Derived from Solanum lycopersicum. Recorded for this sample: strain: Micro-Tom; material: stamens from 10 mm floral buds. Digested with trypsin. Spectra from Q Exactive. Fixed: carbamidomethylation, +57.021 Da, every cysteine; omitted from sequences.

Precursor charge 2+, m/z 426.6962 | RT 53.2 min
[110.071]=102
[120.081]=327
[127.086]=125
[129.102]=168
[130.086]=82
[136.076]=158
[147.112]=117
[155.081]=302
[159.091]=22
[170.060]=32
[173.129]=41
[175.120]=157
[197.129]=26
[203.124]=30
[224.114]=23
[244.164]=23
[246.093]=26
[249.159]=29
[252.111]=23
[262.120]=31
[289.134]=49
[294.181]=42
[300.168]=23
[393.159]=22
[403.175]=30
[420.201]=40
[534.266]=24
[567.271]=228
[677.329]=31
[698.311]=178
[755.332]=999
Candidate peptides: {"PGMFNMR": "confident, 99%"}
Chemical formula: C36H57N11O9S2; Error: -0.4 ppm; Bonds covered: 5 of 6; Source protein: ACB domain-containing protein (LOC101245975, A0A3Q7HT88); Location: 46-52; Measured neutral mass: 851.378 Da; Stretches of unproven order: N5-M6
Fragment assignments:
* 120.08 = immonium F
* 127.09 = a2
* 155.08 = b2
* 175.12 = y1
* 246.09 = NM internal
* 262.12 = FN internal
* 289.13 = y2-NH3
* 393.16 = MFN internal
* 403.18 = y3-NH3
* 420.20 = y3
* 567.27 = y4
* 698.31 = y5
* 755.33 = y6